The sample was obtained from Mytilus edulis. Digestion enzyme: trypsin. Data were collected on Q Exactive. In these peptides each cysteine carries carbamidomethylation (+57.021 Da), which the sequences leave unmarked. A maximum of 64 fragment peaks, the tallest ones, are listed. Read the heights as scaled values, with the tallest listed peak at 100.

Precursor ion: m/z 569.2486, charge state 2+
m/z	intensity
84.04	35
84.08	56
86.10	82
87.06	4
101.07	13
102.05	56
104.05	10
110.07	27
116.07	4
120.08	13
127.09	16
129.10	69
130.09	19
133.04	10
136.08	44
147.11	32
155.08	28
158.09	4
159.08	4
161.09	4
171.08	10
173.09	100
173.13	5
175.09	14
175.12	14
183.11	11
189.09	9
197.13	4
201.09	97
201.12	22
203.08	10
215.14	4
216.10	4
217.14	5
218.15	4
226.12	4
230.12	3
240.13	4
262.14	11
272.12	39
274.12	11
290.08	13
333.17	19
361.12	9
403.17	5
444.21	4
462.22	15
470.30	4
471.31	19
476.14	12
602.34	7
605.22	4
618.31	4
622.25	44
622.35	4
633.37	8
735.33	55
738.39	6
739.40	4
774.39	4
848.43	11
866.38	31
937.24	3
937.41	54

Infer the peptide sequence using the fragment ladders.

Precursor: m/z 569.2486; charge: 2+; neutral mass: 1136.483 Da.

Here is the y series, read from the C-terminus and starting from water plus a proton (19.018):
y1 147.11: +128.09 = K
y2 262.14: +115.03 = D
y3 333.17: +71.03 = A
y4 462.22: +129.05 = E
y5 622.25: +160.03 = C(+57.02)
y6 735.33: +113.08 = L/I
y7 866.38: +131.05 = M
y8 937.41: +71.03 = A
From the final y ion to the full peptide (MH+): 200.08 = a gap that may be A + E (this step gives no order)

b ladder, read from the N-terminal end, beginning with a proton (1.007):
b2 201.09: +200.08 = a gap that may be A + E (this step gives no order)
b3 272.12: +71.03 = A
b4 403.17: +131.05 = M

Sequence with mass gaps: [gap 200.08]AMLCEADK. Each L may be isoleucine.

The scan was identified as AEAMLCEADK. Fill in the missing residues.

- AE: calculated 200.080, observed 200.08
Total: 1136.484 Da calculated, 1136.483 Da from the precursor.

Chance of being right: 0.99
Peaks accounted for:
m/z 84.04: immonium E-H2O
m/z 84.08: immonium K-NH3
m/z 86.10: immonium L/I
m/z 102.05: immonium E
m/z 104.05: immonium M
m/z 129.10: y1-H2O
m/z 130.09: y1-NH3
m/z 133.04: immonium C(cam)
m/z 147.11: y1
m/z 173.09: a2
m/z 175.09: internal AM-CO
m/z 201.09: b2
m/z 203.08: internal AM
m/z 262.14: y2
m/z 272.12: b3
m/z 274.12: internal LC
m/z 290.08: internal CE
m/z 333.17: y3
m/z 361.12: internal CEA
m/z 403.17: b4
m/z 444.21: y4-H2O
m/z 462.22: y4
m/z 476.14: internal CEAD
m/z 605.22: y5-NH3
m/z 622.25: y5
m/z 735.33: y6
m/z 866.38: y7
m/z 937.41: y8